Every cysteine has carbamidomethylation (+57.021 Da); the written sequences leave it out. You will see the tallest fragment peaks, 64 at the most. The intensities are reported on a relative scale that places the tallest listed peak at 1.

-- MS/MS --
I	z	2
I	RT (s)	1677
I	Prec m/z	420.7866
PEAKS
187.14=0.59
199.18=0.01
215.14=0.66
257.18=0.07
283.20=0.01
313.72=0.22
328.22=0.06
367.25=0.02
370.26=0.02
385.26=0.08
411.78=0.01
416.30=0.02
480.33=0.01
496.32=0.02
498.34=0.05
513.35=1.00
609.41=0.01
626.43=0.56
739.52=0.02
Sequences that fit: {"TLLPLRK": "strong"}
Modifications: none | Theoretical neutral mass: 839.5593 Da | Error: -0.7 ppm | Intensity explained: 95% | Bonds covered: 4 of 6 | Measured neutral mass: 839.559 Da
What each peak is:
ion	m/z
a2	187.14
b2	215.14
y4²⁺	257.18
y5²⁺	313.72
b3	328.22
internal PLR	367.25
y6²⁺	370.26
precursor-H2O²⁺	411.78
y3	416.30
internal LPLR	480.33
y4-NH3	496.32
y4	513.35
y5-NH3	609.41
y5	626.43
y6	739.52

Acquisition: Spectra were acquired by HCD fragmentation. No biological sample was used; the peptides were synthesised.